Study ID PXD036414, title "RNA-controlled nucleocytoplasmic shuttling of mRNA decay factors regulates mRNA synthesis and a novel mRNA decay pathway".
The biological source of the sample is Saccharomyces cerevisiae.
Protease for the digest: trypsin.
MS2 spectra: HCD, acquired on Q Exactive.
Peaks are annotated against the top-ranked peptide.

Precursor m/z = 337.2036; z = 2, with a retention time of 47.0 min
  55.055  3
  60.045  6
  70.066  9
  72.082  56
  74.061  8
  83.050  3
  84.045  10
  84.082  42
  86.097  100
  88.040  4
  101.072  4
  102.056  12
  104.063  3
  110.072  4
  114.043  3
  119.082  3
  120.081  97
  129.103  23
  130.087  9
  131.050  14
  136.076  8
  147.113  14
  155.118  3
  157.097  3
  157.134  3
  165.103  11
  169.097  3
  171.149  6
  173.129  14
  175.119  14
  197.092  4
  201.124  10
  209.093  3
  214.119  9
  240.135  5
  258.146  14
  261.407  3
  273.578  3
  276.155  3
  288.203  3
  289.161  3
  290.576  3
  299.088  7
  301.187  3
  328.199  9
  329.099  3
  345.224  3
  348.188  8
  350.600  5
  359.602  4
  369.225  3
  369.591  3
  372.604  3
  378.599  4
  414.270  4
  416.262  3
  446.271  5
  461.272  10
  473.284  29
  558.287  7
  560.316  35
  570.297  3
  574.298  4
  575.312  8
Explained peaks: 60.05 S immonium, 72.08 V immonium, 86.10 L/I immonium, 173.13 a2, 175.12 y1, 201.12 b2, 240.14 b3-18, 258.15 b3, 328.20 precursor-18^2, 345.22 y3, 416.26 y4, 473.28 y5, 560.32 y6
First choice: LSGAAVR [0.95]
Elemental formula: C28H52N10O9 | Calculated mass: 672.3919 Da | Explained intensity: 42% | From protein: Serine palmitoyltransferase 2 (LCB2, P40970) | Stretches of unproven order: A5-V6